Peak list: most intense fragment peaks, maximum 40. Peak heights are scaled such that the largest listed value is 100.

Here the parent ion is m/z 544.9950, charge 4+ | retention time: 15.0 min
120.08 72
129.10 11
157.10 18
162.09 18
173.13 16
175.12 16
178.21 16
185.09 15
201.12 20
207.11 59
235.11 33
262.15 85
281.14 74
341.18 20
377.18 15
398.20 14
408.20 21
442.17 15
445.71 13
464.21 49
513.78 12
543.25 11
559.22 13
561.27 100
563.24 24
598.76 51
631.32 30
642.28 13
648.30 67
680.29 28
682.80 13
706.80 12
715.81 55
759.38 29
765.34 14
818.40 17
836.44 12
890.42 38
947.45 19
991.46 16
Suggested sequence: FSPSHSSM(+15.99)SH(+15.99)LEAVSPSDSR
Certainty: 0.30
Not ruled out: FSPSH(+15.99)SSM(+15.99)SHLEAVSPSDSR 0.30; FSP(+15.99)SHSSM(+15.99)SHLEAVSPSDSR 0.05
The doubt is over which residue is modified.
Precursor neutral mass: 2175.951 Da
Peak assignments (top candidate):
120.08 → Imm-F
157.10 → int(SP-CO)
175.12 → y1
185.09 → int(SP)
207.11 → a2
235.11 → b2
262.15 → y2
281.14 → y5²⁺
377.18 → y3
464.21 → y4
543.25 → y5-H2O
559.22 → b10²⁺
561.27 → y5
648.30 → y6
680.29 → b12²⁺
706.80 → b13-H2O²⁺
715.81 → b13²⁺
765.34 → b14²⁺
818.40 → y8
947.45 → y9

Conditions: The sample derives from Homo sapiens. Recorded for this sample: material: cells; genotype: overexpression of Flag-tagged SETD5 and OGT; treatment: Thiamet-G (OGA inhibitor); extract: anti-FLAG immunoprecipitation, SETD5 gel band in-gel tryptic digest. The enzyme used for digestion was trypsin. Acquisition: HCD on Orbitrap Fusion Lumos.